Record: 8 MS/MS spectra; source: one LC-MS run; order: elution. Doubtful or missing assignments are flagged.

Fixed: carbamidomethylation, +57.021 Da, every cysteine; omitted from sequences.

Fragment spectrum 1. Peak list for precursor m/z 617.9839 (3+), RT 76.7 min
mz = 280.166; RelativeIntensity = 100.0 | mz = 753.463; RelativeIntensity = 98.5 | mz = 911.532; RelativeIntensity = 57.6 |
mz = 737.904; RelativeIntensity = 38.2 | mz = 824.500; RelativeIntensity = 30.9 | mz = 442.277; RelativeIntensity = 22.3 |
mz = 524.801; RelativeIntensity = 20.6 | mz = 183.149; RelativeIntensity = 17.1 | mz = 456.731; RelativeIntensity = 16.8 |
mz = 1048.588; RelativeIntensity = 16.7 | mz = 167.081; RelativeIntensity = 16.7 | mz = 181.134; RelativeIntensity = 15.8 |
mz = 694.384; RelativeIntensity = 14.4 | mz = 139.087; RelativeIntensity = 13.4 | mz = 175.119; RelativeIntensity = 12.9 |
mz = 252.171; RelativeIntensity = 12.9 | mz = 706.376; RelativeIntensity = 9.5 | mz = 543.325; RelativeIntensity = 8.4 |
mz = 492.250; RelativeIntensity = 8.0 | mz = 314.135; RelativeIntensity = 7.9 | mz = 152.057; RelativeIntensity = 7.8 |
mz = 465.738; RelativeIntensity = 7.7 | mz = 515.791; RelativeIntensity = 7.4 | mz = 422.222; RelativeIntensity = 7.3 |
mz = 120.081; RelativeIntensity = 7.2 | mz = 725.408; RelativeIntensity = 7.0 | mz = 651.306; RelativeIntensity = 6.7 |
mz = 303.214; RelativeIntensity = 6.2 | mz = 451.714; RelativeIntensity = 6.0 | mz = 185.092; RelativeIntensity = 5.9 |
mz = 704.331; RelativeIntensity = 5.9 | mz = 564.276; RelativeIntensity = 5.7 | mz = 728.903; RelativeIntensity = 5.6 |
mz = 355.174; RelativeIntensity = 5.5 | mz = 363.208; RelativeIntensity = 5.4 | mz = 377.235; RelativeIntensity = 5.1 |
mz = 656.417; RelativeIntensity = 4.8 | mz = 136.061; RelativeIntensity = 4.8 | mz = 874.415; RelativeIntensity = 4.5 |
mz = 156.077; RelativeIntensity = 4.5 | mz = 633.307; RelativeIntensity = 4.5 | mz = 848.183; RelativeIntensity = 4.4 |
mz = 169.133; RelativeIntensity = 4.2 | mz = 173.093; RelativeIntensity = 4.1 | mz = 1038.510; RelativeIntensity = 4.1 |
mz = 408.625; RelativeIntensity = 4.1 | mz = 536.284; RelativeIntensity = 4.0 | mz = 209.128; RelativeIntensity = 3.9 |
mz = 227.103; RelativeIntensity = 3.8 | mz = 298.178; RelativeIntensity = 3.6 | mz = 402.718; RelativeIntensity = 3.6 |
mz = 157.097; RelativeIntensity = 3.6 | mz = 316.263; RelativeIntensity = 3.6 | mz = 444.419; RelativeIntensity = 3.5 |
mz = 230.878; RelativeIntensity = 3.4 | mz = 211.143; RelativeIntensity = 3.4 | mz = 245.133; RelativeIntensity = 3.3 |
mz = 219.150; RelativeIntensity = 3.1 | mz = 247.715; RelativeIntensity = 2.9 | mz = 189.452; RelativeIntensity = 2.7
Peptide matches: {"S[+79.9663]PISPELHSAPLTPVAR": "80%", "SPIS[+79.9663]PELHSAPLTPVAR": "20%"}
These differ only in where the modification sits.
What each peak is, taking the likeliest candidate: 175.119 [y1], 442.277 [y4], 543.325 [y5], 753.463 [y7], 377.235 [y7 2+], 824.500 [y8], 911.532 [y9], 1048.588 [y10], 524.801 [y10 2+], 694.384 [y13 2+], 737.904 [y14 2+], 515.791 [y10-H2O 2+], 728.903 [y14-H2O 2+], 167.081 [b2-H3PO4], 280.166 [b3-H3PO4], 706.376 [b7-H3PO4], 422.222 [b8-H3PO4 2+], 465.738 [b9-H3PO4 2+], 157.097 [internal SP-CO], 183.149 [internal PI-CO], 185.092 [internal SP], 211.143 [internal PI], 227.103 [internal PE], 298.178 [internal PIS], 314.135 [internal SPE], 564.276 [internal PELHS]

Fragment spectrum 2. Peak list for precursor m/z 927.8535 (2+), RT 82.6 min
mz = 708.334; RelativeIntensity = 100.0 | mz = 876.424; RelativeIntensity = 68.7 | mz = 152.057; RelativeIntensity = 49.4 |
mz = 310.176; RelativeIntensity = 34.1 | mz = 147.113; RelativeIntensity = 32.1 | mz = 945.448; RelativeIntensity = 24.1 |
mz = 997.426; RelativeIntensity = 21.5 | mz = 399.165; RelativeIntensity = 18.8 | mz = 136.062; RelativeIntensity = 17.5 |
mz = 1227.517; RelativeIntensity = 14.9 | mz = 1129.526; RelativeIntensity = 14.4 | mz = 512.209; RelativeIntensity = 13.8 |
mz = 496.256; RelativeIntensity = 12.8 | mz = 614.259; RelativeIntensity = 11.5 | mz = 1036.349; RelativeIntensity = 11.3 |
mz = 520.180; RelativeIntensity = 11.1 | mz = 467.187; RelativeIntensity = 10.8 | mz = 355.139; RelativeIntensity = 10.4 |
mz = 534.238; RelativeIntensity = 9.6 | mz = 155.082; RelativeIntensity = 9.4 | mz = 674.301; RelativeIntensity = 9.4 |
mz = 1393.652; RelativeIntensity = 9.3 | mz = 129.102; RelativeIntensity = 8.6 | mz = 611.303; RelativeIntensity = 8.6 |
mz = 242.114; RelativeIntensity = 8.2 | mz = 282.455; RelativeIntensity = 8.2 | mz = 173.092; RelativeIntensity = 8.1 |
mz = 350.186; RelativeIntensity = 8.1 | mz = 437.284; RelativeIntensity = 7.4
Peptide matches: {"ATS[+79.9663]SSNPSS[+79.9663]PAPDWYK": "35%", "ATSSS[+79.9663]NPSS[+79.9663]PAPDWYK": "30%", "ATSS[+79.9663]SNPSS[+79.9663]PAPDWYK": "25%", "AT[+79.9663]SSSNPSS[+79.9663]PAPDWYK": "5%"}
These differ only in where the modification sits.
What each peak is, taking the likeliest candidate: 147.113 [y1], 310.176 [y2], 496.256 [y3], 708.334 [y5], 876.424 [y7], 1227.517 [y10], 614.259 [y10 2+], 173.092 [b2], 129.102 [y1-H2O], 945.448 [y8-H3PO4], 1129.526 [y10-H3PO4], 155.082 [b2-H2O], 242.114 [b3-H3PO4], 399.165 [internal PDW], 520.180 [internal PSS[+79.9663]PA]

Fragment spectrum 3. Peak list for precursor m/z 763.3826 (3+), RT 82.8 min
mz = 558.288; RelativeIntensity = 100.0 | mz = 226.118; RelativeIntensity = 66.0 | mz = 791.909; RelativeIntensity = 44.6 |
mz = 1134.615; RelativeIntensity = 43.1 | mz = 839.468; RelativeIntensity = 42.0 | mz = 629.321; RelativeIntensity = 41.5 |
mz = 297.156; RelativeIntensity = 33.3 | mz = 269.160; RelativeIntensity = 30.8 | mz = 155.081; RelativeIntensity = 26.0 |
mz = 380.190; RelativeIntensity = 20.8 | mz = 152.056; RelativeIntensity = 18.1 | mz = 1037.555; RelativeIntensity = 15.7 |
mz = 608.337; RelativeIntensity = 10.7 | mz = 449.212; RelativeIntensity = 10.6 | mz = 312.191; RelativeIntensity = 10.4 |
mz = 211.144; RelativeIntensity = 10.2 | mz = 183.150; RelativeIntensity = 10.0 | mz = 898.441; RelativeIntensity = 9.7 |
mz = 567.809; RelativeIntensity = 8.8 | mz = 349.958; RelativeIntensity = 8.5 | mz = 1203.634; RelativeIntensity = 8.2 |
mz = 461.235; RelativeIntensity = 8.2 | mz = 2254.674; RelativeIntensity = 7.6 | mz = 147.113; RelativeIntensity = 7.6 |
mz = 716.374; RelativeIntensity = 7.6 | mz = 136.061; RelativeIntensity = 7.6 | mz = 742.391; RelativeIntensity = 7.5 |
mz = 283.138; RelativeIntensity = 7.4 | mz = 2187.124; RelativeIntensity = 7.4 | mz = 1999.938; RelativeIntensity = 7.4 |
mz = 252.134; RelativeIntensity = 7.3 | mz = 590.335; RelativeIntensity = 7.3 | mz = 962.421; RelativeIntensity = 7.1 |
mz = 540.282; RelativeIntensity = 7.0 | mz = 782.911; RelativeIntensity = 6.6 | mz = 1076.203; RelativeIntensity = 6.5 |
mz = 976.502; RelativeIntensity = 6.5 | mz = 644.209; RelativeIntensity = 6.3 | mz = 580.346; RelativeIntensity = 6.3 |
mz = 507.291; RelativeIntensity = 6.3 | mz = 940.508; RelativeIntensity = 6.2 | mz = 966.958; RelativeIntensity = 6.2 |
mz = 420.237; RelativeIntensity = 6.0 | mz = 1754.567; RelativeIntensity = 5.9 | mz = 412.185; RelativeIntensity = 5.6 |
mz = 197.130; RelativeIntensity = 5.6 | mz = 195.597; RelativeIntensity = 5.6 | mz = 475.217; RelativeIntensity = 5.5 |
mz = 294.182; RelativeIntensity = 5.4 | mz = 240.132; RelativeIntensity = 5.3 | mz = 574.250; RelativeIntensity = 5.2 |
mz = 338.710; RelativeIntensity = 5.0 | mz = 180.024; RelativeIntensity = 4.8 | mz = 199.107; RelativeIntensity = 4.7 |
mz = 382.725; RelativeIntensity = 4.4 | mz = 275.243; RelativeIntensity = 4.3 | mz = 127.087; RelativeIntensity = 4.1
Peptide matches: {"GPAAPLTPGPQS[+79.9663]PPTPLAPGQEK": "99%"}
What each peak is: 147.113 [y1], 461.235 [y4], 558.288 [y5], 629.321 [y6], 839.468 [y8], 420.237 [y8 2+], 940.508 [y9], 1037.555 [y10], 1134.615 [y11], 567.809 [y11 2+], 155.081 [b2], 226.118 [b3], 297.156 [b4], 507.291 [b6], 608.337 [b7], 540.282 [y5-H2O], 1203.634 [y12-H3PO4], 791.909 [y16-H3PO4 2+], 590.335 [b7-H2O], 127.087 [a2], 269.160 [a4], 580.346 [a7], 183.150 [internal PL-CO], 199.107 [internal TP], 211.144 [internal PL], 240.132 [internal PAA], 252.134 [internal PGP], 283.138 [internal GPQ], 294.182 [internal PLT-H2O], 312.191 [internal PLT], 380.190 [internal PGPQ], 412.185 [internal PGQE]

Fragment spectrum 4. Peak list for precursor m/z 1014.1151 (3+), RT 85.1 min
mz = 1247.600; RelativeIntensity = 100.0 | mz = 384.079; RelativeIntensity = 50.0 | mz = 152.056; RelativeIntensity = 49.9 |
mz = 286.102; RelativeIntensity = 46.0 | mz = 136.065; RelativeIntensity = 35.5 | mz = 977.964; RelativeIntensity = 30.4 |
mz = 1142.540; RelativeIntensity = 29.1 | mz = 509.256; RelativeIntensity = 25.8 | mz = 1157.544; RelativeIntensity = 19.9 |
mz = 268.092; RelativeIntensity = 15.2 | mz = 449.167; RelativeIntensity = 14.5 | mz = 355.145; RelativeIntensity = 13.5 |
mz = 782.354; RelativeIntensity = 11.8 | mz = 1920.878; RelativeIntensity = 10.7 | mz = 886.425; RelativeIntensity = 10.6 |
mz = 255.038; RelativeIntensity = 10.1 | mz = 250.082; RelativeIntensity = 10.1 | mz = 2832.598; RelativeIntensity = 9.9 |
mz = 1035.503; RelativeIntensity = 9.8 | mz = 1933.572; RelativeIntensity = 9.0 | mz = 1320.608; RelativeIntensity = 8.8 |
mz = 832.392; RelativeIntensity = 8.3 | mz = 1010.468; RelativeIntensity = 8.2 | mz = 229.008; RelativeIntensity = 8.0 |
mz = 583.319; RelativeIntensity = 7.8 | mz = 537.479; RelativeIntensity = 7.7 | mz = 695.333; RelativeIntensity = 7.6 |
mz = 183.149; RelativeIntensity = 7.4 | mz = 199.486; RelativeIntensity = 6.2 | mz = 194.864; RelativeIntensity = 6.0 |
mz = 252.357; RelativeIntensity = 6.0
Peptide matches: {"SS[+79.9663]EYPISQNPEGLSADKFEVSADSSTSK": "55%", "S[+79.9663]SEYPISQNPEGLSADKFEVSADSSTSK": "35%"}
These differ only in where the modification sits.
What each peak is, taking the likeliest candidate: 509.256 [y5], 695.333 [y7], 782.354 [y8], 1010.468 [y10], 1157.544 [y11], 977.964 [y19 2+], 1142.540 [y22 2+], 1247.600 [y24 2+], 886.425 [y25 3+], 255.038 [b2], 384.079 [b3], 1320.608 [y25-NH3 2+], 286.102 [b3-H3PO4], 449.167 [b4-H3PO4]

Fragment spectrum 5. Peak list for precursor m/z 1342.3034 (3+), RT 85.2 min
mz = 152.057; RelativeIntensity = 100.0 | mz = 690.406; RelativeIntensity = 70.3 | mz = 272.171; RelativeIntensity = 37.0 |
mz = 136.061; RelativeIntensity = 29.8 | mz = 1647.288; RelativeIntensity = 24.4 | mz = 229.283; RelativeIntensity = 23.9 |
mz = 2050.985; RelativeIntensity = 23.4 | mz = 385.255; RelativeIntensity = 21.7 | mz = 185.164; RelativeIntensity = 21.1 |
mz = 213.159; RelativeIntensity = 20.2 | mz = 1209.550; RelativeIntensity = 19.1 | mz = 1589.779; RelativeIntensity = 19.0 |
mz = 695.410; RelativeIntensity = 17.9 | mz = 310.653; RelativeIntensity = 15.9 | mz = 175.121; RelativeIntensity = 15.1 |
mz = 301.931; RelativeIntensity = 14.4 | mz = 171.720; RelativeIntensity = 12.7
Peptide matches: {"IVVGSSVAPGNTAPSPSSPTS[+79.9663]PTSDATTSLEMNNPHAIPR": "10%", "IVVGSSVAPGNTAPSPSS[+79.9663]PTSPTSDATTSLEMNNPHAIPR": "10%", "IVVGSSVAPGNTAPS[+79.9663]PSSPTSPTSDATTSLEMNNPHAIPR": "10%", "IVVGSS[+79.9663]VAPGNTAPSPSSPTSPTSDATTSLEMNNPHAIPR": "5%", "none of these": "65%"}
These differ only in where the modification sits.
What each peak is, taking the likeliest candidate: 175.121 [y1], 272.171 [y2], 385.255 [y3], 690.406 [y6], 213.159 [b2], 695.410 [b8-H2O], 185.164 [a2]

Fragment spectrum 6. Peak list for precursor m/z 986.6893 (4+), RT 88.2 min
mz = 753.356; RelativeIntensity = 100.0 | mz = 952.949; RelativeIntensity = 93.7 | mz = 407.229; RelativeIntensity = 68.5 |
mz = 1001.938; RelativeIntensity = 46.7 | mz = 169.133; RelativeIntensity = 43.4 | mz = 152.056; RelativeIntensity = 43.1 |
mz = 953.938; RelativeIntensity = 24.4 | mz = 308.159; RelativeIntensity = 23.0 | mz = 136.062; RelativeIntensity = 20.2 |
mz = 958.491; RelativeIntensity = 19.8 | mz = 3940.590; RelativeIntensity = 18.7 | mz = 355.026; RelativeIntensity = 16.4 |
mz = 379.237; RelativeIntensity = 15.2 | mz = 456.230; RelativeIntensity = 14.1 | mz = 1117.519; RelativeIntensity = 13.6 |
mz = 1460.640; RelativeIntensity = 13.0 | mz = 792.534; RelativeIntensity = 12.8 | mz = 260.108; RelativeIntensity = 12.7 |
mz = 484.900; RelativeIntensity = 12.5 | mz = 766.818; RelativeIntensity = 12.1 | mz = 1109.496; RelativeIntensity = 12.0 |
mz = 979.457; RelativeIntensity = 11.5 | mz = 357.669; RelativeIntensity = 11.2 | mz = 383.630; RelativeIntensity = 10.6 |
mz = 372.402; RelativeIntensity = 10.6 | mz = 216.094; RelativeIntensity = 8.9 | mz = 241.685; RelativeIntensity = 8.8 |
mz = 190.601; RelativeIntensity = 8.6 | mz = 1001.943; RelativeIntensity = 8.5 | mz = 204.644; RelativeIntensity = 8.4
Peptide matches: {"[-17.0265]-QVPVMQGTGM[+15.9949]QGASIQGGSQPGGFSPGQNQVT[+79.9663]PQDHEK": "30%", "[-17.0265]-QVPVM[+15.9949]QGTGMQGASIQGGSQPGGFS[+79.9663]PGQNQVTPQDHEK": "20%", "[-17.0265]-QVPVM[+15.9949]QGTGMQGASIQGGSQPGGFSPGQNQVT[+79.9663]PQDHEK": "10%", "none of these": "40%"}
These differ only in where the modification sits.
What each peak is, taking the likeliest candidate: 753.356 [y6], 1460.640 [y12], 1001.938 [y18 2+], 1109.496 [y20 2+], 308.159 [b3], 407.229 [b4], 952.949 [y18-H3PO4 2+], 1117.519 [y22-H3PO4 2+], 379.237 [a4], 260.108 [internal MQ], 456.230 [internal PVMQ]

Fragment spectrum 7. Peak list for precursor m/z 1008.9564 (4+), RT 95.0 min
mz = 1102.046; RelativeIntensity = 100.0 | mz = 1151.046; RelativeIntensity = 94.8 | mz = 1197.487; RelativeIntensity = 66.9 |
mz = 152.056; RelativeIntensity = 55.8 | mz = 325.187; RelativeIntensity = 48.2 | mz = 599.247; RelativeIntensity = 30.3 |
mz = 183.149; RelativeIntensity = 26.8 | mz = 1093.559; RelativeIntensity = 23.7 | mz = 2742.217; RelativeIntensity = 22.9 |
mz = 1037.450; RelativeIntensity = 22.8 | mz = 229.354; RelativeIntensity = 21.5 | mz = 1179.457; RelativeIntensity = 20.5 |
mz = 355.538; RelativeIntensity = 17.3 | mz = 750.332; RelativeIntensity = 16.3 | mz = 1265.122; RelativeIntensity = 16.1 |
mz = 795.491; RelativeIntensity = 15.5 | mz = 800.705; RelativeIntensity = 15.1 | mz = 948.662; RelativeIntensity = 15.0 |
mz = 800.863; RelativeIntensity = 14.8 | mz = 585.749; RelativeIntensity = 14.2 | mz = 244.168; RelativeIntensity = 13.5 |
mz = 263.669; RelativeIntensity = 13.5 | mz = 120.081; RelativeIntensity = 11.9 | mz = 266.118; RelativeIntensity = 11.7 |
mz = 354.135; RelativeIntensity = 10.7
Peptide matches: {"EGPTDHLESACPLNLPLQNNHTAADMYLS[+79.9663]PVRS[+79.9663]PK": "35%", "EGPTDHLESACPLNLPLQNNHTAADMY[+79.9663]LSPVRS[+79.9663]PK": "10%", "EGPTDHLESACPLNLPLQNNHT[+79.9663]AADMYLSPVRS[+79.9663]PK": "5%", "none of these": "50%"}
These differ only in where the modification sits.
What each peak is, taking the likeliest candidate: 244.168 [y2], 750.332 [b7], 1037.450 [b10], 1197.487 [b11], 599.247 [b11 2+], 1151.046 [y20-H3PO4 2+], 266.118 [b3-H2O], 1179.457 [b11-H2O], 325.187 [internal PLN]

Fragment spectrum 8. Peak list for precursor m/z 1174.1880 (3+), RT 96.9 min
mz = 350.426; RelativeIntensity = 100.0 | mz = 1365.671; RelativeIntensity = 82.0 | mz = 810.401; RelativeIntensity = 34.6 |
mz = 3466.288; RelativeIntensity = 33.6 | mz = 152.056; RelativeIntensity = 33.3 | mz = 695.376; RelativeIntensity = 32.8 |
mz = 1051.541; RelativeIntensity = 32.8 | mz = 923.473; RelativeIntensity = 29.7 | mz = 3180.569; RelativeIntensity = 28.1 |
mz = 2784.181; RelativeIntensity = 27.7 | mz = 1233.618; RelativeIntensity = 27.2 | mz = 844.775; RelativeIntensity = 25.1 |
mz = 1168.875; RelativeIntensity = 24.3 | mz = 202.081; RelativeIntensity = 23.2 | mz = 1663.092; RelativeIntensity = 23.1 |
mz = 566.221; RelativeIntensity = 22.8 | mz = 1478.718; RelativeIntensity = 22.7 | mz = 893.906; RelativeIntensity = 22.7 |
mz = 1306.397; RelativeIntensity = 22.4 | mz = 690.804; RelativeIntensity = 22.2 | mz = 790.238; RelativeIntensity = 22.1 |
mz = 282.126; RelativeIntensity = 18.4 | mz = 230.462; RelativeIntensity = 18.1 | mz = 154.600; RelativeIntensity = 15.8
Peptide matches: {"SNSTGQINFS[+79.9663]PGDNQAQSEIGEQQLDFNSTVK": "35%", "SNS[+79.9663]TGQINFSPGDNQAQSEIGEQQLDFNSTVK": "10%", "SNSTGQINFSPGDNQAQS[+79.9663]EIGEQQLDFNSTVK": "5%", "SNST[+79.9663]GQINFSPGDNQAQSEIGEQQLDFNSTVK": "5%", "none of these": "45%"}
These differ only in where the modification sits.
What each peak is, taking the likeliest candidate: 695.376 [y6], 810.401 [y7], 923.473 [y8], 1051.541 [y9], 1365.671 [y12], 202.081 [b2]

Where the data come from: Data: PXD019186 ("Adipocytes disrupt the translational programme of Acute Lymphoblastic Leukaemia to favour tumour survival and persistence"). Taxonomy: Homo sapiens. The study asks how bone marrow adipocytes change the signalling of acute lymphoblastic leukaemia cells. Nalm-6 cells were co-cultured with 3T3-L1 adipocytes or pre-adipocytes for 24 or 72 h, then profiled by label-free phosphoproteomics. There were two biological replicates per condition, each injected twice. Experimental condition: strain: Nalm-6; material: leukaemia cells isolated from co-culture; health: acute lymphoblastic leukaemia; medium: RPMI 1640 with 10% FBS; extract: phosphopeptides (TiO2 enrichment). The protease used was trypsin. The experiment used Q Exactive as its mass spectrometer.